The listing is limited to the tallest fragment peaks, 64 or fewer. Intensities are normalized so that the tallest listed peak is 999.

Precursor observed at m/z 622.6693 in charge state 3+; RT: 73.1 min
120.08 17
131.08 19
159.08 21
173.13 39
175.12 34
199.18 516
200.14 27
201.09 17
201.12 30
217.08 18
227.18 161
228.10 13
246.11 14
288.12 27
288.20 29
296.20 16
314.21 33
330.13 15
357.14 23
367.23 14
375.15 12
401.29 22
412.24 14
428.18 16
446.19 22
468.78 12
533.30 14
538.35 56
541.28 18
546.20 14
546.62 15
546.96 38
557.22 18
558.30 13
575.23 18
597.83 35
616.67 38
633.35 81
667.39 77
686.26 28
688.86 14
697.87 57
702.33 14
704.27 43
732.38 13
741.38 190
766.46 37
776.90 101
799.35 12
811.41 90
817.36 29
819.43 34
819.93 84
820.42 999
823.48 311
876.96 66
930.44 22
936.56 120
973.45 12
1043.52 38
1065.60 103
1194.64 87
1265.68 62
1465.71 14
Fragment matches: [(175.12, "y1"), (288.20, "y2"), (401.29, "y3"), (538.35, "y4"), (667.39, "y5"), (766.46, "y6"), (823.48, "y7"), (412.24, "y7(2+)"), (936.56, "y8"), (468.78, "y8(2+)"), (1065.60, "y9"), (533.30, "y9(2+)"), (1194.64, "y10"), (597.83, "y10(2+)"), (1265.68, "y11"), (633.35, "y11(2+)"), (697.87, "y12(2+)"), (741.38, "y13(2+)"), (776.90, "y14(2+)"), (820.42, "y15(2+)"), (876.96, "y16(2+)"), (227.18, "b2"), (314.21, "b3"), (930.44, "b9"), (1043.52, "b10"), (1465.71, "b14"), (688.86, "y12-H2O(2+)"), (732.38, "y13-H2O(2+)"), (811.41, "y15-H2O(2+)"), (296.20, "b3-H2O"), (367.23, "b4-H2O"), (199.18, "a2"), (616.67, "p-H2O(3+)"), (131.08, "int. SA-CO"), (159.08, "int. SA"), (173.13, "int. IS-CO"), (201.09, "int. EA"), (201.12, "int. IS"), (217.08, "int. SE"), (228.10, "int. SAS-H2O"), (246.11, "int. SAS"), (288.12, "int. ASE"), (330.13, "int. EAE"), (375.15, "int. SASE")]
Putative peptide: LISASEAEEIGVEHLLR (secure)
Elemental formula: C81H136N22O28 | Monoisotopic mass: 1864.9894 Da | Error: -1.8 ppm | Explained intensity: 88% | Bond coverage: 16 of 16 | Neutral mass: 1864.986 Da | Residues the ladder does not order: none

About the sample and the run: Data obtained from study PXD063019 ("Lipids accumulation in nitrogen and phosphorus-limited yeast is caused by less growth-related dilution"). Organisms in this study: Yarrowia lipolytica and Rhodotorula toruloides. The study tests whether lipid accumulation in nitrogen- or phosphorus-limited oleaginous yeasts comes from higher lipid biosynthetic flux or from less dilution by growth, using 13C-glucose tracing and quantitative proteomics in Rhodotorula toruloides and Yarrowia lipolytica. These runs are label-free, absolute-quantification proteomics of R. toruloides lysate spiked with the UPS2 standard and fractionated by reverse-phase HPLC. Recorded for this sample: strain: IFO0880; material: cells; method: label-free data-dependent acquisition, Orbitrap Fusion Lumos. Protease for the digest: trypsin. Method used for fragmentation: HCD.